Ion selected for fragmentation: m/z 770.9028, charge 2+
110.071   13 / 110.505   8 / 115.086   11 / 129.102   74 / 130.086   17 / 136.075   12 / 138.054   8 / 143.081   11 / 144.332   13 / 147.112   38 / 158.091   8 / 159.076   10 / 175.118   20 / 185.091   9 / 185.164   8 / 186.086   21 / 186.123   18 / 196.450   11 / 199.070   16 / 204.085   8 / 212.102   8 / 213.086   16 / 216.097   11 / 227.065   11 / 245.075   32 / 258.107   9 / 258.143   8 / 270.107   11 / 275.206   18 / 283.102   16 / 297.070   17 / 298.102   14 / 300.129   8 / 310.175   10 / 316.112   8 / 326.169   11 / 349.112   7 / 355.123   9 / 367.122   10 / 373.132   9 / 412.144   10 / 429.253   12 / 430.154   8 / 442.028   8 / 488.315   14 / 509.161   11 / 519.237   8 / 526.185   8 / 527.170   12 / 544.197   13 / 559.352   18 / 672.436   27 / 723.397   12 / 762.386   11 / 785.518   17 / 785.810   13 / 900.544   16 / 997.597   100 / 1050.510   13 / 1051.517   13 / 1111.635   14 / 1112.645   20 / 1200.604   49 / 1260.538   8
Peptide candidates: {"EDANNPDILANVKK": 0.99}
Intensity explained: 55%
Precursor neutral mass: 1539.791 Da
Residues the ladder does not order: E1-D2, N11-V12
Annotation: y9 at 997.597, y1-H2O at 129.102, y1 at 147.112, b2 at 245.075, y6 at 672.436, internal AN at 186.086, y2 at 275.206, y5 at 559.352, y1-NH3 at 130.086, y7 at 785.518, internal PD at 213.086, y8 at 900.544, b3-H2O at 298.102, y10 at 1111.635, y4 at 488.315, b5 at 544.197, b5-NH3 at 527.170, b2-H2O at 227.065, precursor-NH3++ at 762.386, internal PDI at 326.169, b4-H2O at 412.144, internal PD-CO at 185.091, b5-H2O at 526.185, b3 at 316.112, internal ANN at 300.129, internal AN-CO at 158.091, b4 at 430.154, internal NP at 212.102

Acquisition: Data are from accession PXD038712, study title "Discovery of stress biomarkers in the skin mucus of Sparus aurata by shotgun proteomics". Biological source: Sparus aurata. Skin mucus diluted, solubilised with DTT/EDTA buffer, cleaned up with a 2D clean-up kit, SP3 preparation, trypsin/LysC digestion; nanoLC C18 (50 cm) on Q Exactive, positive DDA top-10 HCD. Sample conditions: material: skin mucus; treatment: hypoxia. Cleavage enzyme: trypsin. Spectrometer: Q Exactive.